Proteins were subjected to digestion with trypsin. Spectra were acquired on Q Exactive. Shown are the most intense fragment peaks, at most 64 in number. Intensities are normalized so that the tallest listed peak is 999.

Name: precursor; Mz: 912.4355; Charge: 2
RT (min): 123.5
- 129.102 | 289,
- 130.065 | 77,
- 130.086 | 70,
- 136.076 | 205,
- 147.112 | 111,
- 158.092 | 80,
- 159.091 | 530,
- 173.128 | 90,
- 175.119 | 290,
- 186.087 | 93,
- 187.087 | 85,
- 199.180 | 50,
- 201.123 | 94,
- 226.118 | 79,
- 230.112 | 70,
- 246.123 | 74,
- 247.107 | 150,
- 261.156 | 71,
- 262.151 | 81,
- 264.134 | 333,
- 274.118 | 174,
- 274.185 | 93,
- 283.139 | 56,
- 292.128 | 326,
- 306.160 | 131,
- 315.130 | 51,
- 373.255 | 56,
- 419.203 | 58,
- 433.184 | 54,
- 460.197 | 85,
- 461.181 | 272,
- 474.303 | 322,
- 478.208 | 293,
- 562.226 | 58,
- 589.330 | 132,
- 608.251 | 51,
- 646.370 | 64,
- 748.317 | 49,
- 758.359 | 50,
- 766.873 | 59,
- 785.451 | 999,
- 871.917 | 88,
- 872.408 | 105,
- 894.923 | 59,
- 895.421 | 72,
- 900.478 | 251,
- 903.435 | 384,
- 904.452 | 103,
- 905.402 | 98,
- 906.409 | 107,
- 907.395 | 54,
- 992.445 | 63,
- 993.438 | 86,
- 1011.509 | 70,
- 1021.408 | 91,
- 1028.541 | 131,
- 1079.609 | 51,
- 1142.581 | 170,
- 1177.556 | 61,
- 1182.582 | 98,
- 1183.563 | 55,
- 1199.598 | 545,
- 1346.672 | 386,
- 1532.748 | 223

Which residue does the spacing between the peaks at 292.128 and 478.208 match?
The step is 186.080; tryptophan (W) has residue mass 186.079 and matches it.

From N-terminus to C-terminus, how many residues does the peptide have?
15 residues long.

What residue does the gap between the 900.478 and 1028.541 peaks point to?
The residue mass of glutamine (Q) is 128.059, which matches the gap of 128.063.

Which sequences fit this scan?
QYWFGNQDPVDTVVR
Certainty: high, 99%

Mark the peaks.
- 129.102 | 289 ?,
- 130.065 | 77 ?,
- 130.086 | 70 ?,
- 136.076 | 205 immonium Y,
- 147.112 | 111 ?,
- 158.092 | 80 y1-NH3,
- 159.091 | 530 immonium W,
- 173.128 | 90 internal TV-CO,
- 175.119 | 290 y1,
- 186.087 | 93 ?,
- 187.087 | 85 ?,
- 199.180 | 50 ?,
- 201.123 | 94 internal TV,
- 226.118 | 79 ?,
- 230.112 | 70 ?,
- 246.123 | 74 ?,
- 247.107 | 150 ?,
- 261.156 | 71 ?,
- 262.151 | 81 ?,
- 264.134 | 333 a2,
- 274.118 | 174 b2-H2O,
- 274.185 | 93 y2,
- 283.139 | 56 ?,
- 292.128 | 326 b2,
- 306.160 | 131 ?,
- 315.130 | 51 ?,
- 373.255 | 56 y3,
- 419.203 | 58 ?,
- 433.184 | 54 ?,
- 460.197 | 85 b3-H2O,
- 461.181 | 272 b3-NH3,
- 474.303 | 322 y4,
- 478.208 | 293 b3,
- 562.226 | 58 ?,
- 589.330 | 132 y5,
- 608.251 | 51 b4-NH3,
- 646.370 | 64 ?,
- 748.317 | 49 ?,
- 758.359 | 50 y13-NH3++,
- 766.873 | 59 y13++,
- 785.451 | 999 y7,
- 871.917 | 88 ?,
- 872.408 | 105 ?,
- 894.923 | 59 ?,
- 895.421 | 72 ?,
- 900.478 | 251 y8,
- 903.435 | 384 p-H2O++,
- 904.452 | 103 ?,
- 905.402 | 98 ?,
- 906.409 | 107 ?,
- 907.395 | 54 ?,
- 992.445 | 63 ?,
- 993.438 | 86 ?,
- 1011.509 | 70 y9-NH3,
- 1021.408 | 91 b8-H2O,
- 1028.541 | 131 y9,
- 1079.609 | 51 ?,
- 1142.581 | 170 y10,
- 1177.556 | 61 ?,
- 1182.582 | 98 y11-NH3,
- 1183.563 | 55 ?,
- 1199.598 | 545 y11,
- 1346.672 | 386 y12,
- 1532.748 | 223 y13

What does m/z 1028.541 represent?
mz=1028.541; ion=y9; description=the last 9 residues (QDPVDTVVR), charge 1+